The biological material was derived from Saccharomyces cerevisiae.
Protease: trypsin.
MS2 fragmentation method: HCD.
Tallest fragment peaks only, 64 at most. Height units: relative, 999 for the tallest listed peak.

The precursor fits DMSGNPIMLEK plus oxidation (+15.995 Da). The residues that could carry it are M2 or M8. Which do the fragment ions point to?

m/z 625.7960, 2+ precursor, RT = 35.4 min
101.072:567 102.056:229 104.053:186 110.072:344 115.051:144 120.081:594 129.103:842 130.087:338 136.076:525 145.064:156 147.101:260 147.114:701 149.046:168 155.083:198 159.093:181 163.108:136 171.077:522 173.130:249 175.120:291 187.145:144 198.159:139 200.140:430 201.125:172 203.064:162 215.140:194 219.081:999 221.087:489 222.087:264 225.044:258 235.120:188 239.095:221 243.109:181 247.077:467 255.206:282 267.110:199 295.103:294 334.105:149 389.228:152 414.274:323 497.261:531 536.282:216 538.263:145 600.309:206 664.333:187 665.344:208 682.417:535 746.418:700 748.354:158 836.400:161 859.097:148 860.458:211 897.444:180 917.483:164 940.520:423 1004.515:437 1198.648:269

The ion evidence from b2 at 247.077, y6 at 746.418 and y9 at 1004.515 matches a modified M8 and not a modification on M2. The site of modification is M8; the peptide is DMSGNPIM[Oxidation]LEK.

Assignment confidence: 0.99
Peak assignments:
mz,ion
102.06,imm(E)
104.05,imm(M)
129.10,y1-18
130.09,y1-17
147.11,y1
219.08,a2
247.08,b2
536.28,y4
600.31,internal PIM[Oxidation]LE
682.42,y6-64
746.42,y6
860.46,y7
917.48,y8
940.52,y9-64
1004.52,y9